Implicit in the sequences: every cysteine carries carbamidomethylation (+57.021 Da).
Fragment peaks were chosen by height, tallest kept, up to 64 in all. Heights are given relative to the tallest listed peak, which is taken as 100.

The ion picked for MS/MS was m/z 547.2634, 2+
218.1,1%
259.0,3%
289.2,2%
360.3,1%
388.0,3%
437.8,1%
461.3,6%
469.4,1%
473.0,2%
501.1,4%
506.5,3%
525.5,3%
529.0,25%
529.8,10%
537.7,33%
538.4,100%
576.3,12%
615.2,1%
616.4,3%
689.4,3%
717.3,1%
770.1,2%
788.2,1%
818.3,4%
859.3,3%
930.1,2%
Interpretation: QM[+15.9949]ELDTAAAK - 99%
Calculated mass: 1092.5121 Da | Error: +0.1 ppm | Share of listed intensity explained: 63% | Bonds covered: 6 of 9 | From protein: RelA-associated inhibitor (PPP1R13L, Q8WUF5) | Position in protein: 29-38 | Observed mass: 1092.512 Da | Stretches of unproven order: Q1-M2, A8-K10
Peak assignments:
259.0 b2-NH3+
289.2 y3+
360.3 y4+
388.0 b3-NH3+
461.3 y5+
501.1 b4-NH3+
538.4 precursor-H2O++
576.3 y6+
615.2 b5-H2O+
689.4 y7+
717.3 b6-NH3+
818.3 y8+
859.3 b8-NH3+

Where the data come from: The biological material was derived from Homo sapiens. Recorded for this sample: strain: MCF-7; material: cells; extract: immunoprecipitate, in-gel trypsin digest. Digest: trypsin. Expect fragment mass errors of up to 0.5 m/z.